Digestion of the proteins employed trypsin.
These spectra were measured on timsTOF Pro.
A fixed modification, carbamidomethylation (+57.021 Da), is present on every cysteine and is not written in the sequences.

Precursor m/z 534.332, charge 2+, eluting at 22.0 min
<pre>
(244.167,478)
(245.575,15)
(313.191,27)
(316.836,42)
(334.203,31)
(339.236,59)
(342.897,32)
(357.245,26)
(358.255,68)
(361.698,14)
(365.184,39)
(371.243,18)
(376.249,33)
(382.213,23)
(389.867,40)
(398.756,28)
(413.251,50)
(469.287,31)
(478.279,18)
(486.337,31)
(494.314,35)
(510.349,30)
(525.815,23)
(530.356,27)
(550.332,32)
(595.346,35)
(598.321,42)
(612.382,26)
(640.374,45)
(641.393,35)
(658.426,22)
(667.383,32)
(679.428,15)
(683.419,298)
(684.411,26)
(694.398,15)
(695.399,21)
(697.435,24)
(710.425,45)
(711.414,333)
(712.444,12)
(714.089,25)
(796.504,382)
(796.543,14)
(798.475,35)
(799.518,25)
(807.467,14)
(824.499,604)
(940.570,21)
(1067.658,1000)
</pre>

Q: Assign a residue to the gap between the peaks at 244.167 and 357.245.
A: The two peaks differ by 113.078; this matches leucine or isoleucine (L/I), residue mass 113.084.

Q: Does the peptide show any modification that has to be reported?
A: Nope.

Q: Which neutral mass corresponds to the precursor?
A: M = (m/z − 1.00728) × 2 = 1066.649 Da.

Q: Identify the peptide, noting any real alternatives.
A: LRELQALPK (near certain)

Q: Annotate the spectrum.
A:
y2: 244.167
y3: 357.245
a3: 371.243
b3-NH3: 382.213
b4-H2O: 494.314
parent-NH3^2+: 525.815
a5: 612.382
b5: 640.374
a6: 683.419
b6-NH3: 694.398
b6: 711.414
a7: 796.504
y7: 798.475
b7-NH3: 807.467
b7: 824.499
parent: 1067.658

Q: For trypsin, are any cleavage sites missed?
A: Yes, 1: after R2.